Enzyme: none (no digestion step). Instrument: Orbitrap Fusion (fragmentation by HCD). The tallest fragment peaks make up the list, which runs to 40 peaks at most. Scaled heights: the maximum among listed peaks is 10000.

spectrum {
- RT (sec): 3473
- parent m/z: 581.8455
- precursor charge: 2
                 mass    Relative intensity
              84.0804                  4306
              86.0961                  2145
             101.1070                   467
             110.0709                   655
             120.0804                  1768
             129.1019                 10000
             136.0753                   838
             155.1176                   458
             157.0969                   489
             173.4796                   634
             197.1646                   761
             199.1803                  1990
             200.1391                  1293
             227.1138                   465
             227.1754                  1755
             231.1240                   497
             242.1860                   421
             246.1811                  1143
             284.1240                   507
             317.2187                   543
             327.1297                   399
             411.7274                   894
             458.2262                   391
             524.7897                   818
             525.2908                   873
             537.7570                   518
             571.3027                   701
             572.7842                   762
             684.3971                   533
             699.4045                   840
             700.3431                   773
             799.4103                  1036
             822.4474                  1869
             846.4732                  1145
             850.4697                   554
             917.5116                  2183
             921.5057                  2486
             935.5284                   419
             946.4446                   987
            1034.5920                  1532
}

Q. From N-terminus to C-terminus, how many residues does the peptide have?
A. 11 residues long.

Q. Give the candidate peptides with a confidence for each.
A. KLAGSELFAKV - 99%

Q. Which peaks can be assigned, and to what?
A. 84.08 immonium K-NH3 | 86.10 immonium L/I | 101.11 a1 | 120.08 immonium F | 242.19 b2 | 246.18 y2 | 317.22 y3 | 699.40 b7 | 846.47 b8 | 850.47 y8 | 917.51 b9 | 921.51 y9 | 1034.59 y10
Another precursor seems to contribute: RLWDEVM[Oxidation]QA (2+), giving 571.30 b4 | 700.34 b5 | 799.41 b6 | 946.44 b7